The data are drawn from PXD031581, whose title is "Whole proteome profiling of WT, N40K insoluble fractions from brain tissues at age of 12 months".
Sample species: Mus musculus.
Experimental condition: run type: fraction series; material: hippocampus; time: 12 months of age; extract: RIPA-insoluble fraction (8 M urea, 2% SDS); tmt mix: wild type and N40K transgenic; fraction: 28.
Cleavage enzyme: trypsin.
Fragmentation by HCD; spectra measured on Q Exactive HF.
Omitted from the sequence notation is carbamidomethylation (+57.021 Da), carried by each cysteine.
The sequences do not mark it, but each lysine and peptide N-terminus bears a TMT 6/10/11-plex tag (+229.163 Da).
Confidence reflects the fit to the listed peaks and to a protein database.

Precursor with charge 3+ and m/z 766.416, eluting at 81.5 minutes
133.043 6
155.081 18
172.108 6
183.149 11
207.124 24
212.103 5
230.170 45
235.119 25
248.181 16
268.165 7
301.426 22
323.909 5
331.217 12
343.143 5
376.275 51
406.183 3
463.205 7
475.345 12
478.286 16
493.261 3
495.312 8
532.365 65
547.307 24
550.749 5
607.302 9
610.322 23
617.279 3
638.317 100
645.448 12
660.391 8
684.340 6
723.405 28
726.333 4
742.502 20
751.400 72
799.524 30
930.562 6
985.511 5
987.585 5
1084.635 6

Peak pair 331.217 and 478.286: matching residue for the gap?
The spacing of 147.069 matches phenylalanine (F), whose residue mass is 147.068.

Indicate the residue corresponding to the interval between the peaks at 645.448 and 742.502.
The step is 97.054; proline (P) has residue mass 97.053 and matches it.

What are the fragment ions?
immonium C(cam) = 133.04, int(GP) = 155.08, int(PH-CO) = 207.12, int(GGP) = 212.10, tag ion = 230.17, int(PH) = 235.12, int(GPI) = 268.17, b1 = 331.22, int(GPGM) = 343.14, y1 = 376.28, int(PHGGG) = 406.18, int(PHGGGG) = 463.21, y2 = 475.35, b2 = 478.29, b6(2+) = 493.26, y3 = 532.37, b10(2+) = 607.30, a3 = 610.32, b3 = 638.32, y4 = 645.45, b12(2+) = 684.34, a4 = 723.41, y5 = 742.50, b4 = 751.40, y6 = 799.52, y7 = 930.56, b6 = 985.51, y8 = 987.59, y9 = 1084.64

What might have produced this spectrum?
TFCIPHGGGGPGMGPIGVK - high, 99%

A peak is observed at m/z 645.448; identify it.
That peak, m/z 645.448, is y4: the last 4 residues (IGVK), charge 1+.

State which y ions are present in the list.
y1, y2, y3, y4, y5, y6, y7, y8 and y9.

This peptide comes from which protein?
Glycine dehydrogenase (decarboxylating), mitochondrial (Gldc, Q91W43), residues 760 to 778.

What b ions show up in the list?
b1, b2, b3, b4, b6, b10 and b12.